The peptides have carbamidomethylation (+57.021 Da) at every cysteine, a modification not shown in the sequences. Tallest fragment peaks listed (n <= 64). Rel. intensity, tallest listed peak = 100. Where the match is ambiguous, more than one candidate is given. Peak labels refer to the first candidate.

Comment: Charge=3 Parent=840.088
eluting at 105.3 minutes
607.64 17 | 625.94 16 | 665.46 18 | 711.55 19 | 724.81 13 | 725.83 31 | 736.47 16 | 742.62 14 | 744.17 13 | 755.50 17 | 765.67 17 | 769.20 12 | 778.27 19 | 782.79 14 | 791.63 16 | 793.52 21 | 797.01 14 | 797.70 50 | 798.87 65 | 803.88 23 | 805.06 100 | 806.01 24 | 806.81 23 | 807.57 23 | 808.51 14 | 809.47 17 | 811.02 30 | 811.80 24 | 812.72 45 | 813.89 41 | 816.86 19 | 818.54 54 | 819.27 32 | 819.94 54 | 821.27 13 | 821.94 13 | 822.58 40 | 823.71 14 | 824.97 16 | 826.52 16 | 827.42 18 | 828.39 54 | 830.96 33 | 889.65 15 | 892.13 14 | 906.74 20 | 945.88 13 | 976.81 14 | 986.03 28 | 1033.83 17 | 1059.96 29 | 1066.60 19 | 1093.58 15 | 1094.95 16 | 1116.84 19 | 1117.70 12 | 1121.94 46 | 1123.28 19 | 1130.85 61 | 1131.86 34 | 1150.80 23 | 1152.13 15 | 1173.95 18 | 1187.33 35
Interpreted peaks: none
Potential peptides: unknown

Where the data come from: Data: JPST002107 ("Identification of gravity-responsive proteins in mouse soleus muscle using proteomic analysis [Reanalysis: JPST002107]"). The sample was sourced from Mus musculus. Sample details: strain: C57BL/6J; material: soleus muscle; treatment: hindlimb unloading. Proteolysis: trypsin. The instrument in this experiment was LTQ Orbitrap Elite. Fragment tolerance: 0.5 m/z.